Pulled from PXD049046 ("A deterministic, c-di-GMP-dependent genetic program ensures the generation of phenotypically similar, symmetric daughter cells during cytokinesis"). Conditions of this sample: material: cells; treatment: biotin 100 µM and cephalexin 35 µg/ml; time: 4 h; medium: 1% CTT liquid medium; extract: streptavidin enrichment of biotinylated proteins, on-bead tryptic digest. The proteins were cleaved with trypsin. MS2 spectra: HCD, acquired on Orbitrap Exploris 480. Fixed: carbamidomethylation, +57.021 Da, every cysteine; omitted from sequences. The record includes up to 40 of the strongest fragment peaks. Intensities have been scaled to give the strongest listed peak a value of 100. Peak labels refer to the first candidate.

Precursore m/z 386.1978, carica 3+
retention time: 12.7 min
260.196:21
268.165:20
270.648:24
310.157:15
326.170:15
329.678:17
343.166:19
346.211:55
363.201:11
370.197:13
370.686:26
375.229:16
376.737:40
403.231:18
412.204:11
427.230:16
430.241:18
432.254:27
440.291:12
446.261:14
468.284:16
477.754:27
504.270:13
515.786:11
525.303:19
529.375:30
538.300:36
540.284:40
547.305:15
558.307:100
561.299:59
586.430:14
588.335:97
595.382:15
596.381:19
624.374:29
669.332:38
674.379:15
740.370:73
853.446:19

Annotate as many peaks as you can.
{"y3+ +VER": 403.231, "y4+ +H": 540.284, "y4++": 270.648, "y5+ +E": 669.332, "y6+ +A": 740.370, "y6++": 370.686, "y7+ +L": 853.446, "y7++": 427.230, "y8++ +T": 477.754, "y9-H2O++": 504.270}

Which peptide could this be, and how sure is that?
MATLAEHVER [very high, 99%]

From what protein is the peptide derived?
HTH-type transcriptional regulator (BHS09_18135, A0AAE6G116), residues 157 to 166; the same sequence is also encoded elsewhere (other genes: 1).